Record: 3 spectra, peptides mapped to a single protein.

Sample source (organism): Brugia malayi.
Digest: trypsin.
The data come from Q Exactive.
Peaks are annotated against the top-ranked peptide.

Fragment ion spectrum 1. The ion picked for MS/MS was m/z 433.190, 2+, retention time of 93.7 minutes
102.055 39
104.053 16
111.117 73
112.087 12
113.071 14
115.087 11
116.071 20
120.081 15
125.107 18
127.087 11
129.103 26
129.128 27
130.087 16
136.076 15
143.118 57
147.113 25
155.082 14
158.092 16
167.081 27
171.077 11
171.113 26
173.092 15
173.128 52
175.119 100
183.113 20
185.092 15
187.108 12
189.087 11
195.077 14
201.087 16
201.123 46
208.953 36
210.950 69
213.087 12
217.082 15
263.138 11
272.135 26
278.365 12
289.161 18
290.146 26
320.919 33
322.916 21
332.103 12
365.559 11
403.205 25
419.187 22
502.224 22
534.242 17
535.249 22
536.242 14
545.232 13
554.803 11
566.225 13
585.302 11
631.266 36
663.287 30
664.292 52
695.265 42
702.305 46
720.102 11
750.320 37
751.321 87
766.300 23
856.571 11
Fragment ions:
y1 175.119
y2 290.146
y3 419.187
y4 566.225
y5 695.265
y6 766.300
b2 171.113
y1-NH3 158.092
y2-H2O 272.135
y4-CH4SO 502.224
y5-CH4SO 631.266
y6-CH4SO 702.305
a2 143.118
imm. E 102.055
imm. M 104.053
imm. R-NH3 112.087
Candidate peptides: {"VAEM(ox)EDR": "99%"}
Probable second peptide in the scan: LSEMNNR [z=2] - b2 201.123, y2 289.161, y3 403.205, y4 534.242, y5 663.287, y6 750.320

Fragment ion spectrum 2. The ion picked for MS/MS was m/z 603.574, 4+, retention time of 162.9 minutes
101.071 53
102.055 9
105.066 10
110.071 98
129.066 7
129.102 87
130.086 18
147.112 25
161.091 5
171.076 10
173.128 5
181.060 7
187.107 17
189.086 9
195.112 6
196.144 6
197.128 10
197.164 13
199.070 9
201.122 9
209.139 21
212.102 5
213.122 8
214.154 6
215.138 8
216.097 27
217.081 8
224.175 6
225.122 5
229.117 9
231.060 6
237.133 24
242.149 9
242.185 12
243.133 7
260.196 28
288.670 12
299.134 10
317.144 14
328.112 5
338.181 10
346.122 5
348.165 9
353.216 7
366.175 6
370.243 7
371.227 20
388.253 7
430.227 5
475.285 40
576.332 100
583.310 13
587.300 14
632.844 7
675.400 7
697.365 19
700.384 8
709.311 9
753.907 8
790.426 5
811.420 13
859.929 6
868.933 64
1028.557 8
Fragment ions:
y1 147.112
y2 260.196
y3 388.253
y4 475.285
y5 576.332
y5++ 288.670
y6 675.400
y7 790.426
b2 242.185
b3 371.227
b5 587.300
b6 700.384
b9 1028.557
b10++ 583.310
b11++ 632.844
b12++ 697.365
b13++ 753.907
b14++ 811.420
b15++ 868.933
y1-H2O 129.102
y1-NH3 130.086
y3-H2O 370.243
b2-H2O 224.175
b3-H2O 353.216
b15-H2O++ 859.929
int TS-CO 161.091
int TS-H2O 171.076
int TV-CO 173.128
int TS 189.086
int ES-H2O 199.070
int TV 201.122
int VH-CO 209.139
int LQ-CO 214.154
int LE-CO 215.138
int SQ 216.097
int ES 217.081
int LE-H2O 225.122
int VE 229.117
int DD 231.060
int VH 237.133
int LQ 242.149
int LE 243.133
int TSQ-H2O 299.134
int TSQ 317.144
int ESE-H2O 328.112
int TVH 338.181
int ESE 346.122
int HVE-H2O 348.165
int HVE 366.175
int TSQL 430.227
imm. Q 101.071
imm. E 102.055
imm. H 110.071
Candidate peptides: {"KLESELQTVHVELDDVTSQLK": "99%"}

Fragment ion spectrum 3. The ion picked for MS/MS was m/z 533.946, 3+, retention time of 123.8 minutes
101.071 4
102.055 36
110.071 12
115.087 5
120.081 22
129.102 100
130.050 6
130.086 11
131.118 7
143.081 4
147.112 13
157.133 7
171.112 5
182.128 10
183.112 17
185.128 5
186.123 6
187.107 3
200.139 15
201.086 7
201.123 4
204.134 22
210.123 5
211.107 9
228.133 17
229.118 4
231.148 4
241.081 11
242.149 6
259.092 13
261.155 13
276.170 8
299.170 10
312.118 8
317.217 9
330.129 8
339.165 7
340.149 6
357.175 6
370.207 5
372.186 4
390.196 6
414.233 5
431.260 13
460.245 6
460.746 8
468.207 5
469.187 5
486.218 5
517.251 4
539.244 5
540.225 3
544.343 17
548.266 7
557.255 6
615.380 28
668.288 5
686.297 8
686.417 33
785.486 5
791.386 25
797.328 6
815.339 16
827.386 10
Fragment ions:
y1 147.112
y2 204.134
y3 317.217
y4 431.260
y5 544.343
y6 615.380
y7 686.417
y8 785.486
b2 228.133
b3 357.175
b4 486.218
b5 557.255
b6 686.297
b7 815.339
y1-H2O 129.102
y1-NH3 130.086
y2-H2O 186.123
y2-NH3 187.107
y4-NH3 414.233
b2-H2O 210.123
b2-NH3 211.107
b3-H2O 339.165
b3-NH3 340.149
b4-H2O 468.207
b4-NH3 469.187
b5-H2O 539.244
b5-NH3 540.225
b6-H2O 668.288
b7-H2O 797.328
a1 101.071
a2 200.139
int AA-CO 115.087
int AA 143.081
int AI-CO 157.133
int VA 171.112
int AI 185.128
int EA 201.086
int VE-CO 201.123
int VE 229.118
int EE-H2O 241.081
int VAA 242.149
int EE 259.092
int AIN 299.170
int EEA-H2O 312.118
int EEA 330.129
int AAIN 370.207
imm. E 102.055
Candidate peptides: {"QVEEAEEVAAINLGK": "99%"}
Probable second peptide in the scan: FKGSVSAEGGK [z=2] - y3 261.155, b2 276.170, y4 390.196, y6 548.266, y9 791.386

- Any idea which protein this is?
  BMA-MYO-3 (Bma-myo-3, A0A1P6BIP7).